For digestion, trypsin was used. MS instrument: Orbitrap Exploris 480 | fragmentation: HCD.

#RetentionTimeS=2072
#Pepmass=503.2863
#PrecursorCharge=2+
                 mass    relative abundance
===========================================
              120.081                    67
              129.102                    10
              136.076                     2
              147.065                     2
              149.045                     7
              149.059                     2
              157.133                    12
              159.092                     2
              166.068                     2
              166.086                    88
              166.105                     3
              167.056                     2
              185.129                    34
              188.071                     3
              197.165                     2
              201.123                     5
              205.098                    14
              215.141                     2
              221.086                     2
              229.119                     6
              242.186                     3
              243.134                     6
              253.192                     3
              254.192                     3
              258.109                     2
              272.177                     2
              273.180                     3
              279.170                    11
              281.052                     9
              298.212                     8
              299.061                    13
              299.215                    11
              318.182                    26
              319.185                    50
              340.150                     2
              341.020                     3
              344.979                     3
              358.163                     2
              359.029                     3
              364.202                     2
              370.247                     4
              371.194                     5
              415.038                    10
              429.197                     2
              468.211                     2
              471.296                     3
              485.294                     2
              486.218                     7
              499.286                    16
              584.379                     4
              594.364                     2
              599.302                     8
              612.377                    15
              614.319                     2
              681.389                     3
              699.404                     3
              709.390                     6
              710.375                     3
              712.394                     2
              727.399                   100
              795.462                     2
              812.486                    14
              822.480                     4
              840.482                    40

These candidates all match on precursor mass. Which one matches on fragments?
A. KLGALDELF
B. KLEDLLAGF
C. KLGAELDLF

Answer: C

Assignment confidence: confident, 99%
Peaks accounted for:
ion	m/z
imm(F)	120.081
y1	166.086
LD-CO internal	201.123
EL-CO internal	215.141
LD internal	229.119
b2	242.186
EL internal	243.134
GAE internal	258.109
y2	279.170
ELD-H2O internal	340.150
ELD internal	358.163
b7^2+	364.202
b4	370.247
LGAE internal	371.194
AELD internal	429.197
a5	471.296
b5	499.286
a6	584.379
b6-H2O	594.364
b6	612.377
a7	699.404
b7-H2O	709.390
b7-NH3	710.375
b7	727.399
a8	812.486
b8-H2O	822.480
b8	840.482